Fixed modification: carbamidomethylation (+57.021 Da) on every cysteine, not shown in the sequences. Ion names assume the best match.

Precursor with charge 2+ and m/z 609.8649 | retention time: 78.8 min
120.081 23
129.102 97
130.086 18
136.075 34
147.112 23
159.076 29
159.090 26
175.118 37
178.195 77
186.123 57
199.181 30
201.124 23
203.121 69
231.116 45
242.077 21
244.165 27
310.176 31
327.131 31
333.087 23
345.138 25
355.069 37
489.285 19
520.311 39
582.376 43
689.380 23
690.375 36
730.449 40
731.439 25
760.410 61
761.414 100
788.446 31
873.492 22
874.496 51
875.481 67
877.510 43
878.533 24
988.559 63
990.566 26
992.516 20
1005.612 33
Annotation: 147.11 -> y1 +K; 310.18 -> y2 +Y; 520.31 -> y4 +PI; 730.45 -> y6 +PL; 877.51 -> y7 +F; 1005.61 -> y8 +K; 489.29 -> b4; 129.10 -> y1-18; 130.09 -> y1-17; 186.12 -> a2; 120.08 -> Imm-F; 136.08 -> Imm-Y
Top hit: NVKFPLPIYK
Confidence: 0.99
Chemical formula: C61H95N13O13
Monoisotopic mass: 1217.7172 Da
Mass error: -1.6 ppm
Matched intensity: 30%
Cleavages seen: 6 of 9
Protein match: Solute carrier family 23 member 2 (SLC23A2, Q9UGH3)

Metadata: Organism: Homo sapiens. Experimental condition: material: retinal pigment epithelium, organelle-enriched fraction; clinical group: no AMD (Minnesota Grading System stage 1). Proteolytic enzyme: trypsin. The instrument was Orbitrap Fusion Lumos.